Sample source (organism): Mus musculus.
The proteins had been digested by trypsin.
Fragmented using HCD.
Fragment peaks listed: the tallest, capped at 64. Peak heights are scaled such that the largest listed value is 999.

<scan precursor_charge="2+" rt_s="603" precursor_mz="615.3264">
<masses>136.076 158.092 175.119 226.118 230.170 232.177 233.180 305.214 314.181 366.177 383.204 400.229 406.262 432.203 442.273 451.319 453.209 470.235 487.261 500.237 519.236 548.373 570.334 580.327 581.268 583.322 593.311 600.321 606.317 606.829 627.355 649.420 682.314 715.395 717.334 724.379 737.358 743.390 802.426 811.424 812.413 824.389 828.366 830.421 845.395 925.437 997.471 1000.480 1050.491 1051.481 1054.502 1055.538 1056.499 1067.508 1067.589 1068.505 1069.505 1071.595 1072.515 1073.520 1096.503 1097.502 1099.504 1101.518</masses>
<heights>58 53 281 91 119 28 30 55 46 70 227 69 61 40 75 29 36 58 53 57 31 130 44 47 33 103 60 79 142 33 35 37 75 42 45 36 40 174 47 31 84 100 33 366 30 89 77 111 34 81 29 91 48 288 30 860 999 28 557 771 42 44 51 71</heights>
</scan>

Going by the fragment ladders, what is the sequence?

The precursor is at m/z 615.3264, its charge is 2+, and its neutral mass is 1228.638 Da.

The y-ion series, read from the C-terminus, with a start of 19.018 (water plus a proton):
y1 175.119: +156.101 = R
y3 400.229: +225.110 = a gap, perhaps P + Q
y4 487.261: +87.032 = S
y6 737.358: +250.097 = a gap, perhaps S + Y
y7 824.389: +87.031 = S
Subtracting the last y ion from MH+: 405.26 = T with the terminal +304.21

Reading the b ions from the N-terminus, with a proton (1.007) as the start:
b1 406.262: +405.255 = T with the terminal +304.21
b3 580.327: +174.065 = a gap consistent with S + S
b4 743.390: +163.063 = Y
b5 830.421: +87.031 = S
b7 1055.538: +225.117 = a gap, perhaps P + Q
Last b ion to whole peptide (MH+, less water): 156.10 = R

Joining the ladders at b 580.327 and y 737.358: 87.03 = S

Sequence with mass gaps: (tmtpro)-TSSYS<gap 225.117>R.

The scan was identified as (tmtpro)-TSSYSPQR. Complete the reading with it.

- PQ: calculated 225.111, observed 225.117
Total: 1228.637 Da calculated, 1228.638 Da from the precursor.

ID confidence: very high, 99%
Explained peaks: imm. Y (136.076), y1-17 (158.092), y1 (175.119), whole tag (305.214), y3-17 (383.204), y3 (400.229), b1 (406.262), y4-17 (470.235), y4 (487.261), b3 (580.327), precursor-18^2 (606.317), a4 (715.395), y6 (737.358), b4 (743.390), a5 (802.426), b5-18 (812.413), y7 (824.389), b5 (830.421), b7 (1055.538)
Likely co-fragmented peptide: (tmtpro)-HQGPC(cam)DQTPSPC(cam)R, 3+, precursor 615.29. Ions: y3 (432.203), y4 (519.236), b2 (570.334), b3 (627.355), y6 (717.334), y7 (845.395)